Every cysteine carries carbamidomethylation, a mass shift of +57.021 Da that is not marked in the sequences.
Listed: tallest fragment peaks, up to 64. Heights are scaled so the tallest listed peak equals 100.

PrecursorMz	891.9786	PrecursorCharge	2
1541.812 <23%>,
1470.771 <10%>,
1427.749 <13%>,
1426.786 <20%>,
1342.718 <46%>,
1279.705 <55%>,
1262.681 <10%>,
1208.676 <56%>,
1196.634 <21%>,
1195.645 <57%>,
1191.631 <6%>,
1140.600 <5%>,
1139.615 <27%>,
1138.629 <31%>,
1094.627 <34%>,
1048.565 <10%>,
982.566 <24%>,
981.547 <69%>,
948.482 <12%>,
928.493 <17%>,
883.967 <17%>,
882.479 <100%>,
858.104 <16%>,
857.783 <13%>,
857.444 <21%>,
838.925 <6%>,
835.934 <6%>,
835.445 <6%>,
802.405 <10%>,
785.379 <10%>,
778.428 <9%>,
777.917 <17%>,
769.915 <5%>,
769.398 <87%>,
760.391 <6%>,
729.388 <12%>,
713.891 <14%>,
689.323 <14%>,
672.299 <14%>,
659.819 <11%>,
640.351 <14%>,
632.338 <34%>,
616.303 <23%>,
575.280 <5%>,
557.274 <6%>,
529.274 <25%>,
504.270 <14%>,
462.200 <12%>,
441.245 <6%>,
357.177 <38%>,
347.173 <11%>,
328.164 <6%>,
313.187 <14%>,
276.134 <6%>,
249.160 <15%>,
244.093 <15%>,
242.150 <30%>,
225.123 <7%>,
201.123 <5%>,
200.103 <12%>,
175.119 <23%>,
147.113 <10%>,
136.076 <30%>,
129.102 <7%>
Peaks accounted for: y1 (175.12); a2 (201.12); internal DQ (244.09); internal QF (276.13); internal QFA (347.17); b3 (357.18); internal DQFA (462.20); y4 (504.27); b5-H2O (557.27); b5 (575.28); y5 (632.34); b11^2+ (640.35); b6-NH3 (672.30); b6 (689.32); y12^2+ (713.89); y6 (769.40); y13^2+ (777.92); b7-NH3 (785.38); b7 (802.41); y14^2+ (835.45); y7 (882.48); y8 (981.55); y9 (1094.63); y10-NH3 (1191.63); y10 (1208.68); y11-NH3 (1262.68); y11 (1279.71); y12 (1426.79)
Rank 1: IDQFANLVLHQTVER
Probability: 99%
Mods: none
From protein: U6 snRNA-associated Sm-like protein LSm1 (LSM1, O15116)

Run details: Material from Homo sapiens was analysed. The sample: run type: fraction series; strain: Hep3B; material: cells; health: hepatocellular carcinoma; method: Q Exactive, data-dependent LC-MS/MS; fraction: fraction 13. Ions fragmented via HCD.